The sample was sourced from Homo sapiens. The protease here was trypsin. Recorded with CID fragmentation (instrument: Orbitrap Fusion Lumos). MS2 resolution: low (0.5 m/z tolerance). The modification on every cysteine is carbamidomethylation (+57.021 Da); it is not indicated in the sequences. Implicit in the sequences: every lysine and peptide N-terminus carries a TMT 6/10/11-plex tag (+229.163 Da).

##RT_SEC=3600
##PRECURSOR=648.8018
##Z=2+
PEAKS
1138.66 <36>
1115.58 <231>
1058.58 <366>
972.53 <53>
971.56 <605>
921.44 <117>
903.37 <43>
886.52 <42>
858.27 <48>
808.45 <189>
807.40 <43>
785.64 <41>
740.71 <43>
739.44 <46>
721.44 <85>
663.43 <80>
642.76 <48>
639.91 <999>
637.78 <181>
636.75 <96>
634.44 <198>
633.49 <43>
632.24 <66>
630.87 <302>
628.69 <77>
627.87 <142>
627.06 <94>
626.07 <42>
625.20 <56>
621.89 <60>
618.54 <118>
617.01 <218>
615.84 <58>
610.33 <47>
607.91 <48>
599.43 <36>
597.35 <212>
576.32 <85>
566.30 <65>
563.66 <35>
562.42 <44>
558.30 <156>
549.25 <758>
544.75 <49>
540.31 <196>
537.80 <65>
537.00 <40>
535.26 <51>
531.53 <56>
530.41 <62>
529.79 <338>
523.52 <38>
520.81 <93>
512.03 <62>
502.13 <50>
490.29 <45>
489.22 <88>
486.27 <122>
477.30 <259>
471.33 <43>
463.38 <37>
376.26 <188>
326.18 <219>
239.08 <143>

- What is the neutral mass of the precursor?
  First m/z − 1.00728, then × 2: 1295.589 Da.

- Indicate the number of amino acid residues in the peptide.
  It has 10 residues.

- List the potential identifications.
  1. GPSYSSYSGY: very strong

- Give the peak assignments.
    639.91 parent-H2O^2
  971.56 b7
  1058.58 b8
  1115.58 b9
  326.18 y3
  634.44 b4
  808.45 b6
  558.30 y5-H2O
  239.08 y2
  489.22 y4
  576.32 y5
  721.44 b5
  663.43 y6
  972.53 b7 iso1
  471.33 b3

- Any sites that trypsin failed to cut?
  No.

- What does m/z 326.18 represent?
  The identity of the m/z 326.18 peak is y3: the last 3 residues (SGY), charge 1+.